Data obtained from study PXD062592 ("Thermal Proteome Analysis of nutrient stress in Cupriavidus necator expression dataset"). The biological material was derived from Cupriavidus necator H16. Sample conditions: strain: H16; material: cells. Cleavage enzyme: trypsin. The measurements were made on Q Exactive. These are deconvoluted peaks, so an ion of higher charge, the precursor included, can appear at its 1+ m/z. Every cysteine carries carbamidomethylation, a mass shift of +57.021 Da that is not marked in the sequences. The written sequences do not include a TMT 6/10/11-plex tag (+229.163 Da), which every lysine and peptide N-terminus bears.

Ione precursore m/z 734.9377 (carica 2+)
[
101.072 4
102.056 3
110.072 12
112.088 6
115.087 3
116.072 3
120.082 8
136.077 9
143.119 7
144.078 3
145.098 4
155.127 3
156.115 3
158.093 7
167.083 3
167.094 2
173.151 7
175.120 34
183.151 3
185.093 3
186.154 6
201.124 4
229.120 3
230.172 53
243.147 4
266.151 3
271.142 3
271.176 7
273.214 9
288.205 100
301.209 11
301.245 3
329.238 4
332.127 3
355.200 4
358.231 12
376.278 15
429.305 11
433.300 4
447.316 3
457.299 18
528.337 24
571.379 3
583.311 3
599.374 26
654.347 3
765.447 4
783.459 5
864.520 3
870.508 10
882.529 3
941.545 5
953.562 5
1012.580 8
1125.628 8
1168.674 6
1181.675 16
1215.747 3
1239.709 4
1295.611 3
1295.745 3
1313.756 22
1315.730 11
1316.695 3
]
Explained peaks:
imm. R-NH3	112.088
y1-NH3	158.093
PS-H2O internal	167.083
y1	175.120
PS internal	185.093
LD-CO internal	201.124
LD internal	229.120
cleaved tag	230.172
y2-NH3	271.176
a1	273.214
y2	288.205
b1	301.209
APSV internal	355.200
b2	358.231
a3	429.305
b3	457.299
b4	528.337
a5	571.379
PSVALD internal	583.311
b5	599.374
b7-H2O	765.447
b7	783.459
b8-H2O	864.520
y8	870.508
b8	882.529
y9	941.545
b9	953.562
y10	1012.580
y12	1168.674
b11	1181.675
Sequences that fit:
  AGVAAPSVALDIR | weak, 50%
  AGVAAPSVAIDIR | weak, 50%
Measured neutral mass: 1467.861 Da